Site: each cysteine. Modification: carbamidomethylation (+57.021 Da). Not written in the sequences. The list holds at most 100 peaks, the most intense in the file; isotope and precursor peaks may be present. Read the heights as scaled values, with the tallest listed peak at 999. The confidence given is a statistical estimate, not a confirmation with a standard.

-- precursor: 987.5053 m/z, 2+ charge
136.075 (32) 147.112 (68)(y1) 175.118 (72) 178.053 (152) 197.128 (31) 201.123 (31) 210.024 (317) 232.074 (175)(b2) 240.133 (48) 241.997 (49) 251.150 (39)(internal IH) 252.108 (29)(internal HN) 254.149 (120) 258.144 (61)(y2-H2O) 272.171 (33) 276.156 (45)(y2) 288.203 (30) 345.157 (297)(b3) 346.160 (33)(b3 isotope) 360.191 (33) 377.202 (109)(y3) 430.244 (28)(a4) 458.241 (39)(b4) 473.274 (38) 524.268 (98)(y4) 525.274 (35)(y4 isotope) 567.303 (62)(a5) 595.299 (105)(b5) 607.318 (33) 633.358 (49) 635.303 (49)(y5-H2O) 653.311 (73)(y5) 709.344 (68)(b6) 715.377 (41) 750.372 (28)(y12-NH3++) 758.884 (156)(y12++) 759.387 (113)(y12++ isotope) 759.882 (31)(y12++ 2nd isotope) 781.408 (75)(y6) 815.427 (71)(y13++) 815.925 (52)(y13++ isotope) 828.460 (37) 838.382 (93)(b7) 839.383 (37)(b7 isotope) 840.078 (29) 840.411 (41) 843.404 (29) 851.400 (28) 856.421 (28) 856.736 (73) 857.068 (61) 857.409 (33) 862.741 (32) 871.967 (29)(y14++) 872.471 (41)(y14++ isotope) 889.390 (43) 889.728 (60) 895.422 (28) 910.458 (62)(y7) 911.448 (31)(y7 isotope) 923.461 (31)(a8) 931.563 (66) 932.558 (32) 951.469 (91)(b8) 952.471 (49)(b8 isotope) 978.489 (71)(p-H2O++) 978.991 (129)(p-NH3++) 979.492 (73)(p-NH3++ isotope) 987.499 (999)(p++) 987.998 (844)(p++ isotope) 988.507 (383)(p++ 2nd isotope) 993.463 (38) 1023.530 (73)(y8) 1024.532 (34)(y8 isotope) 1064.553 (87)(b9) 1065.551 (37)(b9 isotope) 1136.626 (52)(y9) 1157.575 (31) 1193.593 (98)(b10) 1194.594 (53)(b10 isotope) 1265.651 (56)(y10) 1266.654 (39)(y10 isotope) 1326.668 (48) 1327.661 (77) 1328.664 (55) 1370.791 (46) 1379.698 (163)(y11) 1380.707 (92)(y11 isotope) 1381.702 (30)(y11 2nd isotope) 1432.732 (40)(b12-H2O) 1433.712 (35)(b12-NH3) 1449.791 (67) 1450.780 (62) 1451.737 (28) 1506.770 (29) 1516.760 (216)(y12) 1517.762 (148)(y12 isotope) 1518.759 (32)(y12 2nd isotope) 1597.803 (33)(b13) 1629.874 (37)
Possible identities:
  ACLIHNELLEKEFTEK (high)
Modifications: only the fixed ones | Precursor mass error: +1.6 ppm | Explained intensity: 73% | Protein match: Protein TASOR (Tasor, Q69ZR9) | Position in protein: 143-158 | Species: Mus musculus | Neutral mass: 1972.996 Da | Order not shown by the fragments: A1-C2

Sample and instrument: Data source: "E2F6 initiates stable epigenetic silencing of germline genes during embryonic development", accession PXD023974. The specimen is from Mus musculus. Sample conditions: strain: E14TG2a embryonic stem cells; material: nuclear extract; genotype: control (no tagged E2F6); treatment: anti-HA immunoprecipitation. The instrument used was Q Exactive Plus.